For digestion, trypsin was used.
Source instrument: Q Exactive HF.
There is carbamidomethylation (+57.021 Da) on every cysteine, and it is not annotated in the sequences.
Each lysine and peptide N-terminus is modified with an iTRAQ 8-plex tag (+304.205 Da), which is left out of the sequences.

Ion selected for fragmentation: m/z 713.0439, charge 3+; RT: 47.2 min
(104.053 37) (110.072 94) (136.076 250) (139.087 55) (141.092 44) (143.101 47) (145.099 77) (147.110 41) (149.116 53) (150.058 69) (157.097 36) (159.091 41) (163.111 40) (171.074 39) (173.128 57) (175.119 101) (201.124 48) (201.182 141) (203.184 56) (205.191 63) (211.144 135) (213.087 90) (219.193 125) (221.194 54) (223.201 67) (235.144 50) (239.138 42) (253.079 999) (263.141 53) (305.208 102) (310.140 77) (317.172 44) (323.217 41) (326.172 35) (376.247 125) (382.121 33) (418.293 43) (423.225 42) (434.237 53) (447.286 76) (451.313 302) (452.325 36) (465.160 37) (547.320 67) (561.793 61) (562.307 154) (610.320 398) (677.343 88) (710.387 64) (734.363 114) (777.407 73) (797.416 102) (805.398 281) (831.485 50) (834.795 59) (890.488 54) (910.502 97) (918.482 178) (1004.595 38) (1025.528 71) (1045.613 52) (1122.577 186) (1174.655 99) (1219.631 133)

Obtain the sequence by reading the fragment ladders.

The precursor ion (m/z 713.0439, charge 3+) has a neutral mass of 2136.110 Da.

y series from the C-terminal end, starting value H2O + H+ (19.018):
y1 175.119: +156.101 = R
y ion 434.237: +259.118 = a gap that could be C(+57.02) + V, or M + Q
y ion 547.320: +113.083 = L/I
y ion 710.387: +163.067 = Y
y ion 797.416: +87.029 = S
y ion 910.502: +113.086 = L/I
y ion 1025.528: +115.026 = D
y ion 1122.577: +97.049 = P
y ion 1219.631: +97.054 = P
Gap from the last y ion to MH+: 917.49 = a gap that this step does not resolve

b ladder (N-terminus first), start = proton (1.007):
b1 376.247: +375.240 = A with the terminal +304.21
b2 447.286: +71.039 = A
b4 677.343: +230.057 = tentatively D + D
b5 734.363: +57.020 = G
b6 805.398: +71.035 = A
b7 918.482: +113.084 = L/I

From these steps alone: AA<230.057>GALPPDLSYL<259.118>R. Each L may be isoleucine.

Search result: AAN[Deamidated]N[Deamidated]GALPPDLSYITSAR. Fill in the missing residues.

N[Deamidated]N[Deamidated] weighs 230.054, for the gap of 230.057.
TSA weighs 259.117, for the gap of 259.118.
Total: 2136.101 Da calculated, 2136.110 Da from the precursor.

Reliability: firm, 99%
Peak annotations:
136.076,immonium Y
173.128,int(LS-28)
175.119,y_1
201.124,int(LS)
211.144,int(LP)
213.087,int(PD)
310.140,int(PPD)
326.172,int(PDL)
376.247,b_1
423.225,int(LPPD)
434.237,y_4
447.286,b_2
547.320,y_5
561.793,y_10^2
610.320,y_11^2
677.343,b_4
710.387,y_6
734.363,b_5
777.407,a_6
797.416,y_7
805.398,b_6
890.488,a_7
910.502,y_8
918.482,b_7
1025.528,y_9
1122.577,y_10
1219.631,y_11